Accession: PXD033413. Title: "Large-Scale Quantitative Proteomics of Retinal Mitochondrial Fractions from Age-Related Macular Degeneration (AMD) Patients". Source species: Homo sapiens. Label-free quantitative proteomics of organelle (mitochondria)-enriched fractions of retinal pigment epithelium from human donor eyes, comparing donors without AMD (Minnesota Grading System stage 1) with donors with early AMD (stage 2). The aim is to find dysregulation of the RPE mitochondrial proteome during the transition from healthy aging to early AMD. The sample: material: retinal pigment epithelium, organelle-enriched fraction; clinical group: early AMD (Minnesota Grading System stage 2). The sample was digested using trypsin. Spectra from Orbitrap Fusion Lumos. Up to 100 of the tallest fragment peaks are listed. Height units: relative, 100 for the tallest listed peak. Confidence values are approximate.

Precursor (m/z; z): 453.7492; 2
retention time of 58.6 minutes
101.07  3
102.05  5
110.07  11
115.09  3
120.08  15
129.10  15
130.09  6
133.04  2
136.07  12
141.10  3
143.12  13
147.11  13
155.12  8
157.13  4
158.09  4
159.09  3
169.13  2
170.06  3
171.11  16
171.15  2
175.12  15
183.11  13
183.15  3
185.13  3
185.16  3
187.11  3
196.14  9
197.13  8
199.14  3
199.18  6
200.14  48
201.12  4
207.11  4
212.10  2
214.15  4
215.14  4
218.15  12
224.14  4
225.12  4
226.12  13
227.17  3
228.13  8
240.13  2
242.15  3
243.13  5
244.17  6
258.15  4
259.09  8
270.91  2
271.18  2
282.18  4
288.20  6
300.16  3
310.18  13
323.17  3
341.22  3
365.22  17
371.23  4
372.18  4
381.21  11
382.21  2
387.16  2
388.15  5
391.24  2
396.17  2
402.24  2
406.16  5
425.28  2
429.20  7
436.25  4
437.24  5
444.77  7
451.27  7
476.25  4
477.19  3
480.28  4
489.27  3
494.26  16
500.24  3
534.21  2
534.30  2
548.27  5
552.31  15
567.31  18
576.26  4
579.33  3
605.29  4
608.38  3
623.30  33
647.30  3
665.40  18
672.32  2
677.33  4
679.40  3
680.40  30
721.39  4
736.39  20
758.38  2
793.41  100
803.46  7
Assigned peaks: 147.11 y1 +K; 218.15 y2 +A; 365.22 y3 +F; 494.26 y4 +E; 623.30 y5 +E; 736.39 y6 +I; 793.41 y7 +G; 171.11 b2 +IG; 129.10 y1-H2O; 130.09 y1-NH3; 200.14 y2-H2O; 201.12 y2-NH3; 476.25 y4-H2O; 605.29 y5-H2O; 143.12 a2; 300.16 internal GIE; 372.18 internal IEE; 388.15 internal EEF-H2O; 406.16 internal EEF; 429.20 internal GIEE; 102.05 imm E; 120.08 imm F
Ranked matches:
  IGIEEFAK (confident)
PTMs: none
Molecular formula: C42H67N9O13
Monoisotopic mass: 905.4858 Da
Mass error: -2.2 ppm
Share of listed intensity explained: 47%
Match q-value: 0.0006
Taxon: Homo sapiens